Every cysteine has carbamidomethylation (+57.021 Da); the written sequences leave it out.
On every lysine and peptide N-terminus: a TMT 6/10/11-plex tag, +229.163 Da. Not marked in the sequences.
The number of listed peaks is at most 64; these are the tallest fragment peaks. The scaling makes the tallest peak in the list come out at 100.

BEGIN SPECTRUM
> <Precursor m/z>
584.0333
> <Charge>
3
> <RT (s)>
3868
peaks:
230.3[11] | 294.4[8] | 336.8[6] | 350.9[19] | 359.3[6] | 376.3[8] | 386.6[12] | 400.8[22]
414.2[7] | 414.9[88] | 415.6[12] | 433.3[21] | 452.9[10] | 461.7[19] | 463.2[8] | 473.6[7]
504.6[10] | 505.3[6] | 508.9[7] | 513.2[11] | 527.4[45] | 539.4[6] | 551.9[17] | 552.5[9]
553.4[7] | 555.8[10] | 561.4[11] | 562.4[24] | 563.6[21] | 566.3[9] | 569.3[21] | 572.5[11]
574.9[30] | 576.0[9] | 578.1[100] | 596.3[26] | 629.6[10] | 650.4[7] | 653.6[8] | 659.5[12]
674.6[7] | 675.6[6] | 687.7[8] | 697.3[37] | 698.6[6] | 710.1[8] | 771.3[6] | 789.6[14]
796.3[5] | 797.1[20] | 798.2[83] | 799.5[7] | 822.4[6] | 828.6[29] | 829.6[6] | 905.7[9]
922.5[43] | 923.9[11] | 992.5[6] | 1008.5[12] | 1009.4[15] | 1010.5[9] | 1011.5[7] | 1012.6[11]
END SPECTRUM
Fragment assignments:
y1+: 376.3
y2+: 433.3
y3+: 596.3
y4+: 697.3
y6+: 922.5
y6++: 461.7
b1++: 294.4
b2++: 350.9
b3+: 828.6
b3++: 414.9
b4++: 463.2
b5++: 527.4
b7++: 659.5
y1-NH3+: 359.3
y6-H2O++: 452.9
b7-H2O++: 650.4
b3+ isotope: 829.6
Peptide: KLQPQTYGK, 0.99
Mods: only the fixed ones
Matched intensity: 37%
Bonds covered: 8 of 8
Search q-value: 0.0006
Observed mass: 1749.078 Da

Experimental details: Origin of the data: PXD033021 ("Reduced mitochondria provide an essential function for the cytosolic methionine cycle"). The biological source of the sample is Paratrimastix pyriformis. The sample: material: cells; tmt channels: differential centrifugation subcellular fractions (LOPIT). enzyme=trypsin. Spectra from Orbitrap Fusion, fragmentation method CID. Fragment tolerance: 0.5 m/z.